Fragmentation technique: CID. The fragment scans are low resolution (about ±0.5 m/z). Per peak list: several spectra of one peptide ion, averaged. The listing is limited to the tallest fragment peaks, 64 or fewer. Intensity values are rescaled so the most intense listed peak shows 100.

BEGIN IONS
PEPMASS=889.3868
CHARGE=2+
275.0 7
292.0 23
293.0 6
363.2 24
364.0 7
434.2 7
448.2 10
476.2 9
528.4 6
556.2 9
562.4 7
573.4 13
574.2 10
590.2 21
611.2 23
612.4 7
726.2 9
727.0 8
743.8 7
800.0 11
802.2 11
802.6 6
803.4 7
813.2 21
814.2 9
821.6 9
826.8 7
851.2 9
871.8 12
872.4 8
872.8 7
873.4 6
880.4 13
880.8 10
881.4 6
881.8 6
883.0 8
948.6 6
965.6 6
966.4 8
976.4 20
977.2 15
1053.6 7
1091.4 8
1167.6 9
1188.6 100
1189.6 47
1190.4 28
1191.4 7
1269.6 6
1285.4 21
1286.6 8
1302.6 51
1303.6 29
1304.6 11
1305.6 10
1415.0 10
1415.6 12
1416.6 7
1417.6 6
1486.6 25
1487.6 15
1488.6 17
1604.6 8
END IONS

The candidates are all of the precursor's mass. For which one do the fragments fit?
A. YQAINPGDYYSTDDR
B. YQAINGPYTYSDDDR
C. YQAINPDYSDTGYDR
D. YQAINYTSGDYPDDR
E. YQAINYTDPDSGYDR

C
Matched b and y ion counts: 11 for A, 11 for B, 18 for C, 10 for D and 10 for E.

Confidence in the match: confident, 99%
Assignments: 275.0 [b2-NH3+] | 292.0 [b2+] | 363.2 [b3+] | 448.2 [a4+] | 476.2 [b4+] | 562.4 [a5+] | 573.4 [b5-NH3+] | 590.2 [b5+] | 611.2 [y5+] | 726.2 [y6+] | 743.8 [y13++] | 802.2 [b7+] | 813.2 [y7+] | 814.2 [y7+ isotope] | 880.4 [precursor-H2O++] | 965.6 [b8+] | 976.4 [y8+] | 1091.4 [y9+] | 1167.6 [b10+] | 1188.6 [y10+] | 1189.6 [y10+ isotope] | 1285.4 [y11-NH3+] | 1286.6 [y11-NH3+ isotope] | 1302.6 [y11+] | 1303.6 [y11+ isotope] | 1415.6 [y12+] | 1416.6 [y12+ isotope] | 1486.6 [y13+] | 1487.6 [y13+ isotope] | 1488.6 [b13+]